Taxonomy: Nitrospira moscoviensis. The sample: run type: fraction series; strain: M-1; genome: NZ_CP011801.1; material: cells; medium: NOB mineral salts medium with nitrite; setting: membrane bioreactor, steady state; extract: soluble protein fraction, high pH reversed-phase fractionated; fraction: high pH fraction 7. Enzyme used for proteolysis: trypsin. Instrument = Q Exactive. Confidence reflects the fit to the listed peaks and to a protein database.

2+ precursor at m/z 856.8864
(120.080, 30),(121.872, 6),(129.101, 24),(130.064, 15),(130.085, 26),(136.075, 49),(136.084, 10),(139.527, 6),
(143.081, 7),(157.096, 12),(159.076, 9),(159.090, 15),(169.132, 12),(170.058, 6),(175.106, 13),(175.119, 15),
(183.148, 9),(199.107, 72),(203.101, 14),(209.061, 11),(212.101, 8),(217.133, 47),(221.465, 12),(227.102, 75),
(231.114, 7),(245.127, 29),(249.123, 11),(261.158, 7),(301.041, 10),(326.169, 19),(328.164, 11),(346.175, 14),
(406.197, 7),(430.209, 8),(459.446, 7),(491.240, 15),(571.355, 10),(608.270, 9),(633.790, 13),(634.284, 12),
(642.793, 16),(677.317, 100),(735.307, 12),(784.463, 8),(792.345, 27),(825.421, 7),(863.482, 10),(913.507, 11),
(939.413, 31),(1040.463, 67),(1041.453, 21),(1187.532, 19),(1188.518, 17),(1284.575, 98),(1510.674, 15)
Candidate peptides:
#1 TTPEPFTFDWANMR: 0.99
Mass error: -4.8 ppm
Intensity explained: 67%
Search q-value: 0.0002
From protein: Putative Peptidase, family M48 (NITMOv2_4560, A0A0K2GJA6)
Protein's organism: Nitrospira moscoviensis
Neutral mass: 1711.758 Da
Order not shown by the fragments: P3-E4, A11-M13
Assigned peaks:
- 677.317: y_5
- 1284.575: y_10
- 227.102: internal-PE
- 199.107: internal-TP
- 1040.463: y_8
- 217.133: internal-PF-CO
- 939.413: y_7
- 120.080: imm. F
- 245.127: internal-PF
- 792.345: y_6
- 1187.532: y_9
- 642.793: y_10^2+
- 1510.674: y_12
- 159.090: imm. W
- 175.119: y_1
- 491.240: y_4
- 346.175: internal-PFT
- 203.101: b_2
- 175.106: a_2
- 633.790: y_10-H2O^2+
- 634.284: y_10-NH3^2+
- 328.164: internal-PFT-H2O
- 249.123: internal-FT
- 608.270: internal-PFTFD
- 231.114: internal-FT-H2O